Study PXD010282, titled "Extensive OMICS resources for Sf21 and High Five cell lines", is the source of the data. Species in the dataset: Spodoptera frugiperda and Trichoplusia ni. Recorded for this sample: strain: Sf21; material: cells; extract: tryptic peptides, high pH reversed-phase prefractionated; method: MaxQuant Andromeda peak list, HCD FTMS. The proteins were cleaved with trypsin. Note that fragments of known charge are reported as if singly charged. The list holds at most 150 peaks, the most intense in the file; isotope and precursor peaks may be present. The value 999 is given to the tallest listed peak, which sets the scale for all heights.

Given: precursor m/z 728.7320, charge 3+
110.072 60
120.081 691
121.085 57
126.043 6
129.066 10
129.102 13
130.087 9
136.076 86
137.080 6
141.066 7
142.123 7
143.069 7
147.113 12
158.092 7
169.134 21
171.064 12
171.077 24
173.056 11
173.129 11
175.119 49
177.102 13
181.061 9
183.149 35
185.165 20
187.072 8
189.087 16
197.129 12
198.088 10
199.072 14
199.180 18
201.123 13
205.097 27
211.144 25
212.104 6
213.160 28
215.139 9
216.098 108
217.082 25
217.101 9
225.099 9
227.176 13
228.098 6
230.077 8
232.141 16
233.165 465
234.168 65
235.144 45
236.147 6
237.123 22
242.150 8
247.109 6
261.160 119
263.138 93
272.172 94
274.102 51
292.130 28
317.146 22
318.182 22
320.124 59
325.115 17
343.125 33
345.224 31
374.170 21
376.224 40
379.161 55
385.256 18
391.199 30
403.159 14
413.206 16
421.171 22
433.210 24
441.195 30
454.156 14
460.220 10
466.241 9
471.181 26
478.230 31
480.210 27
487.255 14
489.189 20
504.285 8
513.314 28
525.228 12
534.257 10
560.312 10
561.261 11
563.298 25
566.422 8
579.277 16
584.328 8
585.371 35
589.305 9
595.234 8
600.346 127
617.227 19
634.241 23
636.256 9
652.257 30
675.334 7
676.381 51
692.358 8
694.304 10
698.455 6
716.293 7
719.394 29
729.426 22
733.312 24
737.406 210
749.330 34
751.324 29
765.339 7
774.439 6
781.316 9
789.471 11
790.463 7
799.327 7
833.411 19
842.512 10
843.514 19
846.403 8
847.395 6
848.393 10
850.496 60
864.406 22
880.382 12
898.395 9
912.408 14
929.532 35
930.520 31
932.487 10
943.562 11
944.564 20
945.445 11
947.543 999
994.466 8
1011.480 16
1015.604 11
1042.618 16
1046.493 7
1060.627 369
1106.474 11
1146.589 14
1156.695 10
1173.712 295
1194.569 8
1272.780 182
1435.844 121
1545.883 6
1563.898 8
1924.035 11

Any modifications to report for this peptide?
No, none to report.

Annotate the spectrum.
947.543 y8 | 120.081 imm F | 233.165 a2 | 1060.627 y9 | 1173.712 y10 | 737.406 y6 | 1272.780 y11 | 600.346 y5 | 1435.844 y12 | 261.160 b2 | 216.098 SQ internal | 272.172 y2 | 263.138 YV internal | 136.076 imm Y | 234.168 a2 iso1 | 850.496 y7 | 110.072 imm H | 320.124 FGD internal | 121.085 imm F iso1 | 379.161 SQY internal | 274.102 GDT internal | 676.381 PLHSQI internal | 175.119 y1 | 235.144 YV-CO internal | 376.224 YVI internal | 929.532 y8-H2O | 183.149 LP-CO internal | 930.520 y8-NH3 | 478.230 SQYV internal | 391.199 QYV internal | 719.394 y6-H2O | 292.130 QY internal | 513.314 y4 | 213.160 VI internal | 480.210 TSQY internal | 205.097 FG internal | 217.082 DT internal | 211.144 LP internal | 563.298 PLHSQ internal | 433.210 b4 | 171.077 TS-H2O internal | 317.146 TSQ internal | 421.171 FGDT internal | 318.182 b3 | 185.165 VI-CO internal | 385.256 y3 | 199.180 IL-CO internal | 1042.618 y9-H2O | 189.087 TS internal | 1011.480 b9 | 912.408 b8 | 199.072 DT-H2O internal | 177.102 FG-CO internal | 227.176 IL internal | 1924.035 y17 | 173.056 GD internal | 198.088 SQ-H2O internal | 1156.695 y10-NH3 | 534.257 b5 | 466.241 LHSQ internal | 217.101 SQ internal iso1 | 225.099 HS internal | 504.285 QYVI internal | 1563.898 y13 | 242.150 QI internal | 158.092 y1-NH3 | 1545.883 y13-H2O | 137.080 imm Y iso1 | 236.147 YV-CO internal iso1

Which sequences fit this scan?
LFGDTSQYVILPLHSQIPR (99%)

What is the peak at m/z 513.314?
It is y4 at m/z 513.314: the last 4 residues (QIPR), charge 1+.